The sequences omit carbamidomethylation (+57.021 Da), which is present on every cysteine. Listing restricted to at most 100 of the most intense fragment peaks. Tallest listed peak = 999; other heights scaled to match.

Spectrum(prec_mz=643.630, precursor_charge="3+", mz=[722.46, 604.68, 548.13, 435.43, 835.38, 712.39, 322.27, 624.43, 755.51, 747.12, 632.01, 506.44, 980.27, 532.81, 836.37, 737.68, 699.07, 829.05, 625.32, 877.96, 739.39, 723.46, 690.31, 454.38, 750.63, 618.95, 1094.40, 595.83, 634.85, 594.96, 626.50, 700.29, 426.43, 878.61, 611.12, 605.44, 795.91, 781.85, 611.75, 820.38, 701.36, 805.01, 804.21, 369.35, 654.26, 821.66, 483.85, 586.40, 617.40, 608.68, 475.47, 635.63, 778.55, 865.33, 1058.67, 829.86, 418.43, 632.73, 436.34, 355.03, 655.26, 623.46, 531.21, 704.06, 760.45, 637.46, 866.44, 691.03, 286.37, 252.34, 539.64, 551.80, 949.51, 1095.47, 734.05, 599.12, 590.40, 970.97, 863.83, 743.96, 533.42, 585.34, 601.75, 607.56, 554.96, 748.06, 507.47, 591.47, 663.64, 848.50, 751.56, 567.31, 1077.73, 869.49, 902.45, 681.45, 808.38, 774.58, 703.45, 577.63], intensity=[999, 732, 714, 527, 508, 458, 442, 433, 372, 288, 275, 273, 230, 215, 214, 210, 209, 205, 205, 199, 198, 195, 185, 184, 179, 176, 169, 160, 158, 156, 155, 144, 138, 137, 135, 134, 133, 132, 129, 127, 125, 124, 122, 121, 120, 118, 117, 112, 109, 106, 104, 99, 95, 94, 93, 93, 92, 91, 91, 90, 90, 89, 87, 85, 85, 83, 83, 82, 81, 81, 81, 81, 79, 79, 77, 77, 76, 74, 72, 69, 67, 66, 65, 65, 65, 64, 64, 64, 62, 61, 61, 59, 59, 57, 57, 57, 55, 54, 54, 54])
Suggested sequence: RES[Phospho]VGILNDDDEALFR
Posterior probability: 0.99
Elemental formula: C78H126N23O32P
Share of listed intensity explained: 55%
Bond coverage: 8 of 15
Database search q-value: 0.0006
Matched peaks: 322.27 y(2) | 369.35 b(7)-H3PO4++ | 418.43 b(7)++ or y(3)-NH3 | 426.43 b(8)-H3PO4++ | 435.43 y(3) | 436.34 y(3) M+1 | 454.38 b(4)-H3PO4 | 475.47 b(8)++ | 483.85 b(9)-H3PO4++ | 506.44 y(4) | 507.47 y(4) M+1 | 532.81 b(9)++ | 548.13 y(9)++ | 590.40 b(10)++ | 599.12 b(11)-H3PO4++ | 604.68 y(10)++ | 611.12 precursor-H3PO4+++ | 624.43 b(6)-H3PO4 | 625.32 b(6)-H3PO4 M+1 | 663.64 b(12)-H3PO4++ | 699.07 b(13)-H3PO4++ | 703.45 b(12)-H2O++ | 712.39 b(12)++ | 722.46 b(6) | 723.46 b(6) M+1 | 750.63 y(6) | 751.56 y(6) M+1 | 755.51 b(14)-H3PO4++ | 829.05 b(15)-H3PO4++ | 835.38 b(7) | 836.37 b(7) M+1 | 848.50 y(7)-NH3 | 877.96 b(15)++ or y(15)-H2O++ | 949.51 b(8)

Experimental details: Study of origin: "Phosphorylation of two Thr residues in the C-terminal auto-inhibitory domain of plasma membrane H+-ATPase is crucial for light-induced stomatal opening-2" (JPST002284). In terms of species, the sample is from Arabidopsis thaliana. Sample details: material: guard cell protoplasts; extract: phosphopeptide enrichment (HAMMOC titania). Peptides were produced with trypsin as the protease. MS used: LTQ Orbitrap. Low-resolution MS/MS; allow 0.5 m/z on fragment masses.